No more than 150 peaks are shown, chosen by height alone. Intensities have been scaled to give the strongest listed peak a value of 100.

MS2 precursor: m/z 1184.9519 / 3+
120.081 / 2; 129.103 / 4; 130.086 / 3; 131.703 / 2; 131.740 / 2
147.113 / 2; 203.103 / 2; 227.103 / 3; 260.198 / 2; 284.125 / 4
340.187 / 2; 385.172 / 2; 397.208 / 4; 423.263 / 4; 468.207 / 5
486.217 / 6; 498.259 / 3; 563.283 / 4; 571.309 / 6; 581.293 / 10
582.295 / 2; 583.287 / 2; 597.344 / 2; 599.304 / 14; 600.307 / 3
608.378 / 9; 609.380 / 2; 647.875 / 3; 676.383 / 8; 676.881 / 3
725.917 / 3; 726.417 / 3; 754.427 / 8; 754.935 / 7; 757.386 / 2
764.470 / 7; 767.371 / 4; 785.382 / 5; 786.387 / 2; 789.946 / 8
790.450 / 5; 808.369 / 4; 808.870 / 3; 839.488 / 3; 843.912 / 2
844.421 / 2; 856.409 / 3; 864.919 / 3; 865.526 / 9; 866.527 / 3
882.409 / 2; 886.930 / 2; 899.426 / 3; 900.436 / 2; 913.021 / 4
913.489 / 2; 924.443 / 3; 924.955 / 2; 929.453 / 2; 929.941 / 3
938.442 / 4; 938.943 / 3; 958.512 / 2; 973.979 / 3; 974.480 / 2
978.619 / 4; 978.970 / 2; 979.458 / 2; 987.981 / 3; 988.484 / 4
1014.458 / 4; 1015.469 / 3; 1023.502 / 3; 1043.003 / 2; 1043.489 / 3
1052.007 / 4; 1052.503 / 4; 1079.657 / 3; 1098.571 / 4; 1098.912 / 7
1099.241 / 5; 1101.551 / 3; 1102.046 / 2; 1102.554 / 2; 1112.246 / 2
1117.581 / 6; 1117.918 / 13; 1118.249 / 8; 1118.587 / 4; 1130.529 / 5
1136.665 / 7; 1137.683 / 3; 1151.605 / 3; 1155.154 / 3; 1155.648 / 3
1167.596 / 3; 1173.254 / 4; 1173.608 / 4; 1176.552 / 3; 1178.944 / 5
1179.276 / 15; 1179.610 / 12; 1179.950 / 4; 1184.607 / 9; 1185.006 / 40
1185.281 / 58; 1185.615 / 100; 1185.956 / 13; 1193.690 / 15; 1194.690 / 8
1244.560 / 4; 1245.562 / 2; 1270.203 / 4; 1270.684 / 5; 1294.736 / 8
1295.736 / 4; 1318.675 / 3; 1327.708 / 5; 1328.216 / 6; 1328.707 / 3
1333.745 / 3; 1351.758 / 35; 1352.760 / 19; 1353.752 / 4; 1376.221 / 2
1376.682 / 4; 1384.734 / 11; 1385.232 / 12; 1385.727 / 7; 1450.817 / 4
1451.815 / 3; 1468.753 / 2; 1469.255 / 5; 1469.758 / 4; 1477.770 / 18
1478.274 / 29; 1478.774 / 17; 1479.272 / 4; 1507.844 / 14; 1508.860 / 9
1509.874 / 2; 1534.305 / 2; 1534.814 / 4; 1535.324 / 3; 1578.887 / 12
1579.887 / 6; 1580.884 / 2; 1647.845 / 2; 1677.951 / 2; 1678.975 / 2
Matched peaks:
y1 +K: 147.113
y2 +L: 260.198
y3 +Y: 423.263
y5 +GK: 608.378
y7 +GV: 764.470
y8 +T: 865.526
y10 +TI: 1079.657
y11 +G: 1136.665
y12 +G: 1193.690
y12^2+: 597.344
y13 +T: 1294.736
y13^2+: 647.875
y14 +G: 1351.758
y14^2+: 676.383
y15 +V: 1450.817
y15^2+: 725.917
y16 +G: 1507.844
y16^2+: 754.427
y17 +A: 1578.887
y17^2+: 789.946
y18 +V: 1677.951
y18^2+: 839.488
y19^2+ +F: 913.021
y24^2+: 1155.154
y26^2+ +TE: 1270.203
y27^2+ +D: 1327.708
y28^2+ +N: 1384.734
y29^2+ +W: 1477.770
y30^2+ +I: 1534.305
y32^3+ +PE: 1098.571
y33^3+ +G: 1117.581
b2 +TT: 203.103
b5 +GPE: 486.217
b6 +I: 599.304
b7 +W: 785.382
b8 +N: 899.426
b9 +D: 1014.458
b11 +TE: 1244.560
b15^2+: 808.369
b16^2+ +I: 864.919
b17^2+ +F: 938.442
b18^2+ +V: 987.981
b19^2+ +A: 1023.502
b20^2+ +G: 1052.007
b21^2+ +V: 1101.551
y1-H2O: 129.103
y1-NH3: 130.086
y14-H2O: 1333.745
y28-NH3^2+: 1376.221
y29-H2O^2+: 1468.753
y29-NH3^2+: 1469.255
b5-H2O: 468.207
b6-H2O: 581.293
b7-H2O: 767.371
b8-NH3: 882.409
b16-NH3^2+: 856.409
b17-H2O^2+: 929.453
b17-NH3^2+: 929.941
b18-H2O^2+: 978.970
b18-NH3^2+: 979.458
b20-H2O^2+: 1043.003
b20-NH3^2+: 1043.489
a6: 571.309
a7: 757.386
precursor-H2O^3+: 1178.944
precursor-NH3^3+: 1179.276
PE internal: 227.103
GPE internal: 284.125
PEI internal: 340.187
TGPE internal: 385.172
GPEI internal: 397.208
immonium F: 120.081
b6-H2O isotope: 582.295
b6 isotope: 600.307
y5 isotope: 609.380
y14^2+ isotope: 676.881
y15^2+ isotope: 726.417
y16^2+ isotope: 754.935
b7 isotope: 786.387
y17^2+ isotope: 790.450
b15^2+ isotope: 808.870
y8 isotope: 866.527
b8 isotope: 900.436
b17^2+ isotope: 938.943
b18^2+ isotope: 988.484
b9 isotope: 1015.469
b20^2+ isotope: 1052.503
y32^3+ isotope: 1098.912
y32^3+ 2nd isotope: 1099.241
b21^2+ isotope: 1102.046
b21^2+ 2nd isotope: 1102.554
y33^3+ isotope: 1117.918
y33^3+ 2nd isotope: 1118.249
y33^3+ 3rd isotope: 1118.587
y24^2+ isotope: 1155.648
precursor-NH3^3+ isotope: 1179.610
precursor-NH3^3+ 2nd isotope: 1179.950
y12 isotope: 1194.690
b11 isotope: 1245.562
y13 isotope: 1295.736
y27^2+ isotope: 1328.216
y27^2+ 2nd isotope: 1328.707
y14 isotope: 1352.760
y14 2nd isotope: 1353.752
y28^2+ isotope: 1385.232
y28^2+ 2nd isotope: 1385.727
y15 isotope: 1451.815
y29-NH3^2+ isotope: 1469.758
y29^2+ isotope: 1478.274
y29^2+ 2nd isotope: 1478.774
y29^2+ 3rd isotope: 1479.272
y16 isotope: 1508.860
y16 2nd isotope: 1509.874
y30^2+ isotope: 1534.814
y30^2+ 2nd isotope: 1535.324
y17 isotope: 1579.887
y17 2nd isotope: 1580.884
Top hit: TTGPEIWNDTEGKADIFVAGVGTGGTITGVGKYLK
ID confidence: 99%
Could also be: -
PTMs: none; Formula: C159H250N40O52; Theoretical neutral mass: 3551.8148 Da; Mass error: +5.4 ppm; Explained intensity: 68%; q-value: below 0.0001; Observed mass: 3551.834 Da

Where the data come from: The biological source of the sample is Akkermansia muciniphila ATCC BAA-835. Peptides were generated by digestion with trypsin. Which instrument and fragmentation? Orbitrap Exploris 480 and HCD.